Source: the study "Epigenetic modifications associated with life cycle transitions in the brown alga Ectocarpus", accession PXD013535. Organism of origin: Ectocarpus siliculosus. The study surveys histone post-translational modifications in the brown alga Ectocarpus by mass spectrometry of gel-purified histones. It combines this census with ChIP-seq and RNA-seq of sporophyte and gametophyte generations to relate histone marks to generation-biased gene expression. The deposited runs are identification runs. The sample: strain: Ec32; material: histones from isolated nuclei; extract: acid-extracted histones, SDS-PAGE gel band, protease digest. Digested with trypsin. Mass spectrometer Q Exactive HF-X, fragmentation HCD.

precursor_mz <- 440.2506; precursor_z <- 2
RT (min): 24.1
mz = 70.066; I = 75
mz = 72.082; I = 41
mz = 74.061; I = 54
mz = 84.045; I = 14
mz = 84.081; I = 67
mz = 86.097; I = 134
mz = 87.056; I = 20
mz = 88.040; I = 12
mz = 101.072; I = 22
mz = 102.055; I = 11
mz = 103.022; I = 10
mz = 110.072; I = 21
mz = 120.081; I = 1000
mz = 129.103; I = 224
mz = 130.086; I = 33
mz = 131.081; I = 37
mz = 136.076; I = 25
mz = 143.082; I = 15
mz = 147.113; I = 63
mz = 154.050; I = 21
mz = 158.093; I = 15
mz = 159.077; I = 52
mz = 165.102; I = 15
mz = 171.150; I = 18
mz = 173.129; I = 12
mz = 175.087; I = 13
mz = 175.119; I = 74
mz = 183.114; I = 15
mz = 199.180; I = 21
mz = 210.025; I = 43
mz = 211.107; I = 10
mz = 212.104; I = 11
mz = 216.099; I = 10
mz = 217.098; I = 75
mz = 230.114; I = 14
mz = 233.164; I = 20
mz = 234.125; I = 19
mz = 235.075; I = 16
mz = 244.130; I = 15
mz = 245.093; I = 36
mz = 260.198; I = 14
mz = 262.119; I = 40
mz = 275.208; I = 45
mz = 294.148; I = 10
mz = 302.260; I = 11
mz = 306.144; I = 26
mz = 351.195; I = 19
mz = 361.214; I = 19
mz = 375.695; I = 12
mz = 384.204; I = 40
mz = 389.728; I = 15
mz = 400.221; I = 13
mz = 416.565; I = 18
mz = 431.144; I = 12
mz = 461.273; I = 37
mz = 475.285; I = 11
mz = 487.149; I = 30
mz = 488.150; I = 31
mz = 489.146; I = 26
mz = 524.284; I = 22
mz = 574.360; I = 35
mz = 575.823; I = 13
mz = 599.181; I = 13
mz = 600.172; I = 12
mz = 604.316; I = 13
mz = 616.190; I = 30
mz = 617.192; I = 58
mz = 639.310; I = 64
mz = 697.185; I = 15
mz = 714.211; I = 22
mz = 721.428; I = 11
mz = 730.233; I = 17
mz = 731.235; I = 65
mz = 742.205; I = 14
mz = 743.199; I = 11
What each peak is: 147.113 = y1 +K, 275.208 = y2 +K, 461.273 = y4 +AN[Deamidated], 574.360 = y5 +L, 721.428 = y6 +F, 361.214 = y6++, 389.728 = y7++ +G, 159.077 = b2 +TG, 306.144 = b3 +F, 129.103 = y1-H2O, 130.086 = y1-NH3, 74.061 = a1, 131.081 = a2, 244.130 = int(N[Deamidated]K), 84.081 = immonium K-NH3, 86.097 = immonium L/I, 120.081 = immonium F
Sequence: TGFLAN[Deamidated]KK 80%
Precursor neutral mass: 878.487 Da